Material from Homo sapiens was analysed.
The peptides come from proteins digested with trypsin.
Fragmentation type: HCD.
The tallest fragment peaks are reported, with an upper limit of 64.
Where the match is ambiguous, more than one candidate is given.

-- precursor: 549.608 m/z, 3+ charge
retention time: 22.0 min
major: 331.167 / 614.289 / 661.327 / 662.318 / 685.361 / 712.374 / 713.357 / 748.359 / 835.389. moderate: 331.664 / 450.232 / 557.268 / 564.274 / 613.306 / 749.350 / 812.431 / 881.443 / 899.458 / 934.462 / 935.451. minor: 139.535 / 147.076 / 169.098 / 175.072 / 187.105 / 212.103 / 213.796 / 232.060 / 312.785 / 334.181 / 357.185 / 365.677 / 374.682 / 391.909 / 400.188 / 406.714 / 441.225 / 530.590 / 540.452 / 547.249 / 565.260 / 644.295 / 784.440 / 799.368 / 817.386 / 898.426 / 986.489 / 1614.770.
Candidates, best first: {"RPTSN[Deamidated]GVVSSPNSTSR": "99%"}
Modifications: deamidation on N5
Molecular formula: C65H111N23O27
Monoisotopic mass: 1645.8020 Da
Share of listed intensity explained: 76%
Protein match: SUZ RNA-binding domain-containing (SZRD1, Q7Z422)
Peak identities:
450.232	y4
564.274	y5
661.327	y6
331.167	y6(2+)
748.359	y7
374.682	y7(2+)
835.389	y8
934.462	y9
557.268	b5
614.289	b6
713.357	b7
357.185	b7(2+)
812.431	b8
406.714	b8(2+)
899.458	b9
986.489	b10
547.249	y5-NH3
644.295	y6-NH3
365.677	y7-H2O(2+)
817.386	y8-H2O
881.443	b9-H2O
441.225	b9-H2O(2+)
685.361	a7
147.076	internal-SS-CO
175.072	internal-SS
212.103	internal-PN